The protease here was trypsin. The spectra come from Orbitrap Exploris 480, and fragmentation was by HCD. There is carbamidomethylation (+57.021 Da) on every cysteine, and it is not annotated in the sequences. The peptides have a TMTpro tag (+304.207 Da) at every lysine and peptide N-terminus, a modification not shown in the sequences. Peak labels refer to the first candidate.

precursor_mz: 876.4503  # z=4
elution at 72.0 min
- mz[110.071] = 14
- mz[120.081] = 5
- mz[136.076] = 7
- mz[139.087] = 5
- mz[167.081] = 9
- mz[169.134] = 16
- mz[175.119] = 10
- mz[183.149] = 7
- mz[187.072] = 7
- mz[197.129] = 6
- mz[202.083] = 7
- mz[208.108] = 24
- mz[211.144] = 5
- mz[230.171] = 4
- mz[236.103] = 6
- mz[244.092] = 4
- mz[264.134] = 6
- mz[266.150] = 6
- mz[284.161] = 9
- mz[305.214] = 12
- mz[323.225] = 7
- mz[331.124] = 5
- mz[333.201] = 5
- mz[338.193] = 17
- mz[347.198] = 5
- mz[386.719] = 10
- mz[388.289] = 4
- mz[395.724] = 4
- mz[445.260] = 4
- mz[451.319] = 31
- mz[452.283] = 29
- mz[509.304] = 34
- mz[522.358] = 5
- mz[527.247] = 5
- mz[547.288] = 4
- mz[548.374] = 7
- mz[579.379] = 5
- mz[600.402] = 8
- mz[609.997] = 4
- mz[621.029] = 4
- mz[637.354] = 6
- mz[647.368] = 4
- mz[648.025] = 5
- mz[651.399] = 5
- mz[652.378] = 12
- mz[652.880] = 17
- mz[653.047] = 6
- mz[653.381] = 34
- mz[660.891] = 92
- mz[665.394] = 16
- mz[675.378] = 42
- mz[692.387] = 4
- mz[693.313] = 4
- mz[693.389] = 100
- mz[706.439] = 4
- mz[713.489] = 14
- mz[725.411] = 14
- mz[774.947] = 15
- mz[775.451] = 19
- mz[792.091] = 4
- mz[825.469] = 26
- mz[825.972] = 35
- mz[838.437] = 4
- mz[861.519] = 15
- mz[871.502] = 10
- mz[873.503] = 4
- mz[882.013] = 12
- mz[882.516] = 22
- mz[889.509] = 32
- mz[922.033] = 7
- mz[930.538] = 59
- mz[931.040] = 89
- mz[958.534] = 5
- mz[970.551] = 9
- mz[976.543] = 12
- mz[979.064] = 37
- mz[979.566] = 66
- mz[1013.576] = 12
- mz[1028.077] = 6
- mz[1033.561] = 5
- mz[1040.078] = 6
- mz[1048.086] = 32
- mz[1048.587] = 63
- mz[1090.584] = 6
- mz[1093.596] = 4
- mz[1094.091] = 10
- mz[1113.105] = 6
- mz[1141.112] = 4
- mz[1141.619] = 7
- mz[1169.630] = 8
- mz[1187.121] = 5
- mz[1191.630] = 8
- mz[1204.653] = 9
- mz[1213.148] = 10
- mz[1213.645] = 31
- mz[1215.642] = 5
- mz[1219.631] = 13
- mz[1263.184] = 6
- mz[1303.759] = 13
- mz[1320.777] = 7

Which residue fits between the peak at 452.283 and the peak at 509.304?
The residue mass of glycine (G) is 57.021, which matches the gap of 57.021.

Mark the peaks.
175.119 is y(1) +R, 871.502 is y(8), 1320.777 is y(12), 660.891 is y(12)²⁺, 725.411 is y(13)²⁺ +E, 774.947 is y(14)²⁺ +V, 825.469 is y(15)²⁺ +T, 882.013 is y(16)²⁺ +L, 930.538 is y(17)²⁺ +P, 979.064 is y(18)²⁺ +P, 653.047 is y(18)³⁺, 452.283 is b(1) +F, 509.304 is b(2) +G, 693.389 is b(4) +PS, 889.509 is b(6) +PV, 976.543 is b(7) +S, 1033.561 is b(8) +G, 1090.584 is b(9) +G, 1219.631 is b(10) +E, 1303.759 is y(12)-NH3, 652.378 is y(12)-NH3²⁺, 873.503 is y(16)-NH3²⁺, 922.033 is y(17)-NH3²⁺, 970.551 is y(18)-NH3²⁺, 1013.576 is y(19)-H3PO4²⁺, 1093.596 is y(20)-H3PO4²⁺, 675.378 is b(4)-H2O, 958.534 is b(7)-H2O, 665.394 is a(4), 861.519 is a(6), 1191.630 is a(10), 169.134 is internal-PV-CO, 183.149 is internal-PL-CO, 187.072 is internal-GE, 197.129 is internal-PV, 202.083 is internal-SGG, 211.144 is internal-PL, 244.092 is internal-GGE, 266.150 is internal-SPV-H2O, 284.161 is internal-SPV, 331.124 is internal-SGGE, 527.247 is internal-PVSGGE, 637.354 is internal-PPLTVE, 120.081 is imm. F, 305.214 is cleaved tag, 652.880 is y(12)-NH3²⁺ M+1, 775.451 is y(14)²⁺ M+1, 825.972 is y(15)²⁺ M+1, 882.516 is y(16)²⁺ M+1, 931.040 is y(17)²⁺ M+1, 979.566 is y(18)²⁺ M+1, 1094.091 is y(20)-H3PO4²⁺ M+1

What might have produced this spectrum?
FGPSPVSGGECS[Phospho]PPLTVEPPVRPLSATLNR
Assignment confidence: almost certain, 99%

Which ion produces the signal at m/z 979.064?
m/z 979.064 is assigned as y(18)²⁺, that is, the last 18 residues (PPLTVEPPVRPLSATLNR), charge 2+.